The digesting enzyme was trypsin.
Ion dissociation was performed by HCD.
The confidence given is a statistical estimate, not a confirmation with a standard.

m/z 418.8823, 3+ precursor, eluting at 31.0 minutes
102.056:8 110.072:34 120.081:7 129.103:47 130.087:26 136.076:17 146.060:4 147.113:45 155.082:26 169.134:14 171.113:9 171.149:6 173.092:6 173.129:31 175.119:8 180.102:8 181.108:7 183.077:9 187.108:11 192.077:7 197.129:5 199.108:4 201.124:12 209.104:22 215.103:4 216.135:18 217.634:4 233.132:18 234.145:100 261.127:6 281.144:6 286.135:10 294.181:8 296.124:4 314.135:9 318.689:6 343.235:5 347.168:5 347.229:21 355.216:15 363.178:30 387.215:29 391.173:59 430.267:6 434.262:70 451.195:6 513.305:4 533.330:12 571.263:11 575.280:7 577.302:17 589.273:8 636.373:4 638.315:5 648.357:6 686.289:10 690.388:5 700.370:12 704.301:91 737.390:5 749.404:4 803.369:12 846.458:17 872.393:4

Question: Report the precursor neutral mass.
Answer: In daltons, 1253.625, from (m/z − 1.00728) × 3.

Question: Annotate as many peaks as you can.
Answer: y1 +K (147.113) | y2 +S (234.145) | y3 +I (347.229) | y4 +S (434.262) | y4(2+) (217.634) | y5 +V (533.330) | y6 +D (648.357) | y7 +T (749.404) | y8 +P (846.458) | y1-H2O (129.103) | y1-NH3 (130.087) | y2-H2O (216.135) | b2-H2O (183.077) | b4-H2O (391.173) | b6-H2O (589.273) | b7-H2O (704.301) | b8-H2O (803.369) | a1 (102.056) | a2 (173.092) | internal PT-CO (171.113) | internal SI-CO (173.129) | internal AH-CO (181.108) | internal VS (187.108) | internal PT (199.108) | internal SI (201.124) | internal AH (209.104) | internal DV (215.103) | internal PTD-H2O (296.124) | internal PTD (314.135) | internal HPTD (451.195) | H immonium (110.072)

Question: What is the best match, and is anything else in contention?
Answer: EAAHPTDVSISK
Reliability: almost certain
Competing matches: none

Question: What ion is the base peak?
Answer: That peak, m/z 234.145, is y2: the last 2 residues (SK), charge 1+.

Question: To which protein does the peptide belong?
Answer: Transforming acidic coiled-coil-containing protein 2 (TACC2, O95359), residues 2711 to 2722.

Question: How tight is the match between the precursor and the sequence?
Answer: Calculated m/z: 418.8823; error: -0.1 ppm.